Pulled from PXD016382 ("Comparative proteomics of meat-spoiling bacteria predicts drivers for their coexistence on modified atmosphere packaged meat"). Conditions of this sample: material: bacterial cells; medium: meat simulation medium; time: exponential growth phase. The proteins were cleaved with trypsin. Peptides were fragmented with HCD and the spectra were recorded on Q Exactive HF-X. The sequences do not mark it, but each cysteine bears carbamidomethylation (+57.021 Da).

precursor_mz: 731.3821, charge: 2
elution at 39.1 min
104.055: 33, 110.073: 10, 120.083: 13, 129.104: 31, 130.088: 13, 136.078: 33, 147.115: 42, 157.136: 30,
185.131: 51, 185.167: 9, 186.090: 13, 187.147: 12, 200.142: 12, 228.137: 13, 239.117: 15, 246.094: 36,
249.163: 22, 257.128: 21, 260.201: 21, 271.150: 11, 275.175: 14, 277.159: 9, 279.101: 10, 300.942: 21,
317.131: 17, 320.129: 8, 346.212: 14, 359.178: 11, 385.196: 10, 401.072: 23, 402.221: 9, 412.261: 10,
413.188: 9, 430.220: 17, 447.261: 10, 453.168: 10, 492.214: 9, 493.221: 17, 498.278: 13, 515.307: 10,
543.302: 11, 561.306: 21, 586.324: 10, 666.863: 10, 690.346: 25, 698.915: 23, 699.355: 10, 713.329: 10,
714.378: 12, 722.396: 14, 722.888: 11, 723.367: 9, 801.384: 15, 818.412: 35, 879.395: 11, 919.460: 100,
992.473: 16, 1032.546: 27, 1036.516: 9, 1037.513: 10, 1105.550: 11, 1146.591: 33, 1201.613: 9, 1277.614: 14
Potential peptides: {"LAMNLTQENTAQK": 0.99}
Explained intensity: 55% | Measured neutral mass: 1460.750 Da | Order not shown by the fragments: L1-A2
Peak labels: 104.055 is imm(M) | 129.104 is y1-H2O | 130.088 is y1-NH3 | 147.115 is y1 | 157.136 is a2 | 185.131 is b2 | 200.142 is int. NL-CO | 228.137 is int. NL | 246.094 is int. MN | 275.175 is y2 | 317.131 is int. AMN | 346.212 is y3 | 359.178 is int. MNL | 402.221 is a4 | 413.188 is b4-NH3 | 430.220 is b4 | 447.261 is y4 | 515.307 is a5 | 543.302 is b5 | 561.306 is y5 | 690.346 is y6 | 801.384 is y7-NH3 | 818.412 is y7 | 919.460 is y8 | 1032.546 is y9 | 1146.591 is y10